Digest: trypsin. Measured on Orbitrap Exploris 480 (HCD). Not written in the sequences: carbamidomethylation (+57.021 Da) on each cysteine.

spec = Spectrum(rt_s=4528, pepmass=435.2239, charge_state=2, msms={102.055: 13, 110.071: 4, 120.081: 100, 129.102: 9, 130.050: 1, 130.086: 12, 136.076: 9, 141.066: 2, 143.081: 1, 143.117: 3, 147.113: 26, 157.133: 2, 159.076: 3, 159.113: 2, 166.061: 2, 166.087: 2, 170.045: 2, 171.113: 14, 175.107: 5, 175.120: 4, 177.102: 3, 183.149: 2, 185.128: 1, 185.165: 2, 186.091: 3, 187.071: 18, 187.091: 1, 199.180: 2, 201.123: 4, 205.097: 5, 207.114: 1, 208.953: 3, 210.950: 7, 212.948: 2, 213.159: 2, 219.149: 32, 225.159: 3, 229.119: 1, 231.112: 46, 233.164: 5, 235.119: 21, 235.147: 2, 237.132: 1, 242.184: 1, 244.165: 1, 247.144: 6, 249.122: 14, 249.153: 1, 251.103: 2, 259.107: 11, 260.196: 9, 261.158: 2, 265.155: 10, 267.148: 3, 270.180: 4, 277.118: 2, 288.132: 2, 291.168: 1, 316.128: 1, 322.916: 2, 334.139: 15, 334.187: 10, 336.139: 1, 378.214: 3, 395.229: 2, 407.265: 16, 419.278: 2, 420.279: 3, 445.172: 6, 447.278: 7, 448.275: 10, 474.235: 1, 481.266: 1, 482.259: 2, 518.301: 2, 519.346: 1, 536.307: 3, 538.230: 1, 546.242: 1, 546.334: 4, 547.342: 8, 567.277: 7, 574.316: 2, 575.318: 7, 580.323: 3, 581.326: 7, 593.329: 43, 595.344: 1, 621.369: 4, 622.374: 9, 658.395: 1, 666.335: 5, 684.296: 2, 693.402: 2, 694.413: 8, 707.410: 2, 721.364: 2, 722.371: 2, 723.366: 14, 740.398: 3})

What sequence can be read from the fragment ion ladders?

Precursor m/z 435.2239, charge 2+, neutral mass 868.433 Da.

y series (read from the C-terminus; start 19.018, water plus a proton):
y1 147.113: +128.095 = K
y2 260.196: +113.083 = L/I
y3 407.265: +147.069 = F
y4 536.307: +129.042 = E
y5 593.329: +57.022 = G
y6 740.398: +147.069 = F
How far from the last y ion to MH+? 129.04 = E

From a start of one proton (1.007), the b ions read from the N-terminal end:
b2 277.118: +276.111 = a gap consistent with E + F
b3 334.139: +57.021 = G

The peptide that matches is EFGEFIK, with a calculated mass of 868.433 Da. Note that the steps do not separate L from I.

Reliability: 99%
Matched peaks:
147.113: y1
260.196: y2
407.265: y3
536.307: y4
593.329: y5
740.398: y6
277.118: b2
334.139: b3
129.102: y1-H2O
130.086: y1-NH3
242.184: y2-H2O
518.301: y4-H2O
575.318: y5-H2O
723.366: y6-NH3
259.107: b2-H2O
316.128: b3-H2O
445.172: b4-H2O
102.055: a1
249.122: a2
159.076: GE-CO internal
177.102: FG-CO internal
187.071: GE internal
205.097: FG internal
233.164: FI-CO internal
261.158: FI internal
120.081: imm. F